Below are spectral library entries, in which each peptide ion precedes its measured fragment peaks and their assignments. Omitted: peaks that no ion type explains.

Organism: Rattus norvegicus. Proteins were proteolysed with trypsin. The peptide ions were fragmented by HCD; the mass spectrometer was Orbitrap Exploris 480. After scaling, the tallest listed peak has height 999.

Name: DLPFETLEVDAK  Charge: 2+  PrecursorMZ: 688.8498
```text
120.081|547 [imm. F]
129.102|462 [y1-18]
130.086|315 [y1-17]
147.113|633 [y1]
201.123|578 [a2]
218.151|703 [y2]
374.172|193 [int PFE]
561.291|153 [y5]
565.790|134 [y10-18^2]
574.795|999 [y10^2]
674.371|141 [y6]
775.415|420 [y7]
904.460|495 [y8]
1051.531|475 [y9]
1148.593|405 [y10]
```
Estimated confidence: almost certain

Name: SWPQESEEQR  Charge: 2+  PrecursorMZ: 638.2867
```text
159.091|121 [imm. W]
175.119|240 [y1]
246.123|230 [a2]
274.119|178 [b2]
303.177|55 [y2]
501.728|999 [y8^2]
777.335|234 [y6]
905.396|158 [y7]
1002.448|585 [y8]
```
Estimated confidence: almost certain